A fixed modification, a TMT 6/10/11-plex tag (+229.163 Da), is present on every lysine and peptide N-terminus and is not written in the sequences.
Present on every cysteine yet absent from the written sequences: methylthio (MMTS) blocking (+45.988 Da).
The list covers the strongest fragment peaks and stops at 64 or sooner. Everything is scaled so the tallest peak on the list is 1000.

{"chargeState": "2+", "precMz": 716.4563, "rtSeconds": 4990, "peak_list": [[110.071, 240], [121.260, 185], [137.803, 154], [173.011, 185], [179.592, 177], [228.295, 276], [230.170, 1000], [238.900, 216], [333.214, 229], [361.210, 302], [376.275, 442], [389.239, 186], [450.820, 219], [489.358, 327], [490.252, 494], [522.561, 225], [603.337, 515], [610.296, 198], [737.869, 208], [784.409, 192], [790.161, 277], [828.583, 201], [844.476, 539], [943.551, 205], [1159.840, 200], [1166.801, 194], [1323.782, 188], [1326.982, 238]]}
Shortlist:
1. MELLQVLK, 0.99
Mods: only the fixed ones | Chemical formula: C60[13C]8H120N12[15N]2O16S | Error: +3.1 ppm | Intensity explained: 51% | Neutral mass: 1430.898 Da | Order taken from the database: L4-Q5
Marked peaks:
230.170,whole tag
333.214,a1
361.210,b1
376.275,y1
489.358,y2
490.252,b2
603.337,b3
844.476,b5
943.551,b6

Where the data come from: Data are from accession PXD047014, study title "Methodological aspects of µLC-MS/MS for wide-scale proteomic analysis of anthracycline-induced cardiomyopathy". The sample analysed here came from Oryctolagus cuniculus. Conditions of this sample: strain: New Zealand White; material: left ventricular myocardium; tmt channels: daunorubicin-treated and saline control, 3 animals each. Proteins were cut into peptides with trypsin. Spectra were acquired by HCD fragmentation; the instrument was Q Exactive.